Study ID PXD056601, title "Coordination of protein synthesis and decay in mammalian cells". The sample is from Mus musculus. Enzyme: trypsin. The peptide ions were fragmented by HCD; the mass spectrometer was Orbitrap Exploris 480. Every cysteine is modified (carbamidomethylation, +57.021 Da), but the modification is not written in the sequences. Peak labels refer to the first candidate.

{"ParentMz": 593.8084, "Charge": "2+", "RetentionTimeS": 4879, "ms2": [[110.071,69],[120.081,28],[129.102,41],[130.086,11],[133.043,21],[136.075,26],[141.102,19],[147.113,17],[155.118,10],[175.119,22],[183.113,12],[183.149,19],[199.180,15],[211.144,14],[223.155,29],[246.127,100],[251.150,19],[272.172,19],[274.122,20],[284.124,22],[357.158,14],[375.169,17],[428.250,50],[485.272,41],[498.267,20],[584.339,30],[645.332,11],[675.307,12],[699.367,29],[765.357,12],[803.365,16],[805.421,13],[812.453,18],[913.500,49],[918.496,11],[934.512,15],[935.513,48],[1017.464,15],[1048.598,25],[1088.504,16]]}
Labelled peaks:
| m/z | ion |
|---|---|
| 147.113 | y(1) +K |
| 428.250 | y(4) +PPS |
| 485.272 | y(5) +G |
| 584.339 | y(6) +V |
| 699.367 | y(7) +D |
| 812.453 | y(8) +I |
| 913.500 | y(9) +T |
| 274.122 | b(2) +CL |
| 375.169 | b(3) +T |
| 129.102 | y(1)-H2O |
| 130.086 | y(1)-NH3 |
| 357.158 | b(3)-H2O |
| 133.043 | a(1) |
| 246.127 | a(2) |
Call: CLTIDVGPPSK
Conf.: 0.99
Formula: C51H87N13O17S; Share of listed intensity explained: 46%; Bonds covered: 7 of 10; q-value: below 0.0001; Protein: Spliceosome associated factor 3, U4/U6 recycling protein (Sart3, Q9JLI8); Position in protein: 670-680